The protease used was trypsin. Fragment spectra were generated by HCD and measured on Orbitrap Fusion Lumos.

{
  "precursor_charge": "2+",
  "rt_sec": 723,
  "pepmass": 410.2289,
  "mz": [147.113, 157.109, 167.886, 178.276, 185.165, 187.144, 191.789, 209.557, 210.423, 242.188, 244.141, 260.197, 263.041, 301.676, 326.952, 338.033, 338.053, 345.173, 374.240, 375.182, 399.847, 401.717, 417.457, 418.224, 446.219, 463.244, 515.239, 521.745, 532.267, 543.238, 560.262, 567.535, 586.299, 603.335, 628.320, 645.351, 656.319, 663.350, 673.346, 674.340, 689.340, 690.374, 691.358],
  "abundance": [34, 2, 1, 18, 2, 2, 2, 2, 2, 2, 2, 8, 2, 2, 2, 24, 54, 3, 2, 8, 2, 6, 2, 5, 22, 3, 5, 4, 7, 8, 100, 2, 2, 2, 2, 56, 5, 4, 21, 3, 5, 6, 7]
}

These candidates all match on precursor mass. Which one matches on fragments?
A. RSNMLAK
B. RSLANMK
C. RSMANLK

RSMANLK (C). Matched b and y ions: 4 for A, 4 for B and 9 for C.

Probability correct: 99%
Interpreted peaks: 147.11 y1; 260.20 y2; 374.24 y3; 663.35 y6; 244.14 b2; 375.18 b3; 446.22 b4; 560.26 b5; 673.35 b6; 242.19 y2-18; 543.24 b5-17; 656.32 b6-17; 418.22 a4; 532.27 a5; 645.35 a6; 401.72 parent-17(2+)